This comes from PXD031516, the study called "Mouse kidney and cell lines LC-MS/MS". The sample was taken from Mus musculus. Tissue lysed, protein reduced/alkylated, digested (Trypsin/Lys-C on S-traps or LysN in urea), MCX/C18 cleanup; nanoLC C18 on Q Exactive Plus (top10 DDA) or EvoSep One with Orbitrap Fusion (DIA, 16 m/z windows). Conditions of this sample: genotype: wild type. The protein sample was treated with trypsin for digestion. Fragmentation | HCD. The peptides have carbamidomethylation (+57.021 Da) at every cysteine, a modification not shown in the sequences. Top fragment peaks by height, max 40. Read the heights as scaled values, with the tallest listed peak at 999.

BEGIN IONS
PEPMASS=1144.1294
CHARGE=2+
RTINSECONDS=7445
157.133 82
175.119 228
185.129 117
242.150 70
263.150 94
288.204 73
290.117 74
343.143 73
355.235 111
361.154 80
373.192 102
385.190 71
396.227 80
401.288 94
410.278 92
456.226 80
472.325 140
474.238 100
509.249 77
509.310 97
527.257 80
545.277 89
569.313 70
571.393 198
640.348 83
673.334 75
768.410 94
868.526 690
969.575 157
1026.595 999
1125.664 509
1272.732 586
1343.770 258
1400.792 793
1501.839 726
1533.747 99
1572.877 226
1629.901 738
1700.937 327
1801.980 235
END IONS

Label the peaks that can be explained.
y10 at 1026.595 | y14 at 1400.792 | y17 at 1629.901 | y15 at 1501.839 | y8 at 868.526 | y12 at 1272.732 | y11 at 1125.664 | y18 at 1700.937 | y13 at 1343.770 | y19 at 1801.980 | y1 at 175.119 | y16 at 1572.877 | y5 at 571.393 | y9 at 969.575 | y4 at 472.325 | b2 at 185.129 | b4 at 355.235 | y3 at 401.288 | b9-18 at 768.410 | b7-18 at 640.348 | a2 at 157.133 | internal-GMTA at 361.154 | internal-GMT at 290.117 | y2 at 288.204 | b6-18 at 569.313

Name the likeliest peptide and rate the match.
ALIGMTAGATGAFVGTPAEVALIR
Probability: 0.99
Competing matches: none in contention